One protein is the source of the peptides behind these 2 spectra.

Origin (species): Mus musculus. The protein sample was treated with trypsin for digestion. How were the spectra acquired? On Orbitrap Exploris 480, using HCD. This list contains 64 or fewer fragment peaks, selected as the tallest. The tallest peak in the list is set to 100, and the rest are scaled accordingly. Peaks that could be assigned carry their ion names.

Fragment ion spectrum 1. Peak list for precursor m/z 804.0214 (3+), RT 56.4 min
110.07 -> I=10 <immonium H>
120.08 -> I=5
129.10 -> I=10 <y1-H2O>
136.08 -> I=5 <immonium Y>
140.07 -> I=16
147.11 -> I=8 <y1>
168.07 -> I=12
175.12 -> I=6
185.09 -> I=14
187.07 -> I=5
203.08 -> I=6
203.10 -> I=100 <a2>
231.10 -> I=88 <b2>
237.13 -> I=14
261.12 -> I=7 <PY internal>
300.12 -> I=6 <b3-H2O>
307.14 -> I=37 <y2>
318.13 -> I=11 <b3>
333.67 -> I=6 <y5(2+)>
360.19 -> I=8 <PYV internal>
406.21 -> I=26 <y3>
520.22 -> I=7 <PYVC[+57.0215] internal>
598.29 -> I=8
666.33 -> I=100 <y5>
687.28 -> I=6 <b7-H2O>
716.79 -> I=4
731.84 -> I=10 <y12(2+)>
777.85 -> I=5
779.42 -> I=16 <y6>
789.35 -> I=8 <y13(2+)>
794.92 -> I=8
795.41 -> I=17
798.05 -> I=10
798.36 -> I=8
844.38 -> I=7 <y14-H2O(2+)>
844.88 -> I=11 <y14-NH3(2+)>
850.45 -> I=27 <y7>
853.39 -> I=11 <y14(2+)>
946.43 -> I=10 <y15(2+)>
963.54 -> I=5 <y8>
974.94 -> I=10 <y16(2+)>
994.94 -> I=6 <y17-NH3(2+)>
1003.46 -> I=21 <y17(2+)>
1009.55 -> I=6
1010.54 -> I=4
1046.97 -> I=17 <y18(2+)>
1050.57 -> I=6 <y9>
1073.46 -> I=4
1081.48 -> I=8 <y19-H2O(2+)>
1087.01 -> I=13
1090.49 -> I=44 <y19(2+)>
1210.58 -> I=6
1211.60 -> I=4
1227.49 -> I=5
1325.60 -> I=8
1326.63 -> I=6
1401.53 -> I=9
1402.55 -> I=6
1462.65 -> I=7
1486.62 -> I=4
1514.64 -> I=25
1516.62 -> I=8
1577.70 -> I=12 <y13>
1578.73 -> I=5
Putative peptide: TESSGGWQN[+0.9840]HDC[+57.0215]SIALPYVC[+57.0215]K
How sure: almost certain, 98%

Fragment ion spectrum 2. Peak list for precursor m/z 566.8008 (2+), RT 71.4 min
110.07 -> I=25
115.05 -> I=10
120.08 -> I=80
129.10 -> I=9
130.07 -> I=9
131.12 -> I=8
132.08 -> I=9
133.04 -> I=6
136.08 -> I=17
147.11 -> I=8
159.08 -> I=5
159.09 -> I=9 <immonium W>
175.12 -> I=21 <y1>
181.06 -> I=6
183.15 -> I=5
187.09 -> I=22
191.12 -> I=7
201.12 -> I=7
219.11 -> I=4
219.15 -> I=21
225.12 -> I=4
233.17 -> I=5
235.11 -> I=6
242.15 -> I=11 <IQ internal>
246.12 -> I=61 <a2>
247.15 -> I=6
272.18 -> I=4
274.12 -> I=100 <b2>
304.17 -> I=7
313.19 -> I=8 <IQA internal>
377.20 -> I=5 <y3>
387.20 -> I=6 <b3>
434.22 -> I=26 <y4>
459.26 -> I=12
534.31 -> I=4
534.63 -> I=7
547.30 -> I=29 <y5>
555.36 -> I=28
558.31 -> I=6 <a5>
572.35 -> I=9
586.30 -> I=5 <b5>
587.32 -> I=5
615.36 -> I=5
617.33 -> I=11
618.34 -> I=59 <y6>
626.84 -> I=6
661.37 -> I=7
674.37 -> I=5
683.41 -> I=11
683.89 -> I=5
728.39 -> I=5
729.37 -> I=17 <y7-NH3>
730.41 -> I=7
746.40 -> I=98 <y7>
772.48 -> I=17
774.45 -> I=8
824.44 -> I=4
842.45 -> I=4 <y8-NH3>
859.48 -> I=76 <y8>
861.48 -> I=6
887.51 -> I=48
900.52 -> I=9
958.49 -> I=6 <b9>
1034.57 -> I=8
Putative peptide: SWIQALGVCR
How sure: almost certain, 99%

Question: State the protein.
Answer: C-type mannose receptor 2 (Mrc2, Q64449).

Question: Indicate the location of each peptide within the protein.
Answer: TESSGGWQNHDCSIALPYVCK (339-359), SWIQALGVCR (695-704).

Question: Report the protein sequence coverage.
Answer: 31 of 1479 residues (2%).